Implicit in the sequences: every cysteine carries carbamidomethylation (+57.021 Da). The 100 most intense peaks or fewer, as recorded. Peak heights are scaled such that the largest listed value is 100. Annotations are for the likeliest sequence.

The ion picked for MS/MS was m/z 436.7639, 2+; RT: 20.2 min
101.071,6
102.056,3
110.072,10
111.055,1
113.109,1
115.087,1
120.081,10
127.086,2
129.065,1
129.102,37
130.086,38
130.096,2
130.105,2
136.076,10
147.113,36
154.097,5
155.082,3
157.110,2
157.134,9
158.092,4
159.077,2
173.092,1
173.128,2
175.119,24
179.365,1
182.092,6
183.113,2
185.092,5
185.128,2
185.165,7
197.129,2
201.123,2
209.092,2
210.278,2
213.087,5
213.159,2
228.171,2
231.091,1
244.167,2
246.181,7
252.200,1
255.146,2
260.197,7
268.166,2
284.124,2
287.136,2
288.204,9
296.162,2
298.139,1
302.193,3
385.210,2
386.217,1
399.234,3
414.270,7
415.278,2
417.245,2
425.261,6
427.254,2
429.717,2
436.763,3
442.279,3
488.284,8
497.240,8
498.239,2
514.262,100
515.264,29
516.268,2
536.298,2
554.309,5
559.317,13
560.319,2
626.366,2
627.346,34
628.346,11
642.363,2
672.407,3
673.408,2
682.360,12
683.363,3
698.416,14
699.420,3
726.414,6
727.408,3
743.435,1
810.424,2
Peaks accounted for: 147.113: y1 +K, 246.181: y2 +V, 399.234: b3 +RLE, 514.262: b4 +D, 627.346: b5 +I, 726.414: b6 +V, 129.102: y1-18, 130.086: y1-17, 228.171: y2-18, 497.240: b4-17, 698.416: a6, 436.763: precursor^2, 185.165: internal IV-28, 213.159: internal IV, 102.056: imm. E, 130.105: y1-18 iso1, 498.239: b4-17 iso1, 515.264: b4 iso1, 516.268: b4 iso2, 628.346: b5 iso1, 699.420: a6 iso1
Peptide call: RLEDIVK
How sure: 70%
Other contenders: other (prob. 30%)
Precursor neutral mass: 871.513 Da

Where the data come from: The sample analysed here came from Phaeodactylum tricornutum. Conditions of this sample: strain: Pt1 CCMP2561; material: cells; time: 7 days. Peptides were produced with trypsin as the protease. Setup: Q Exactive HF, HCD.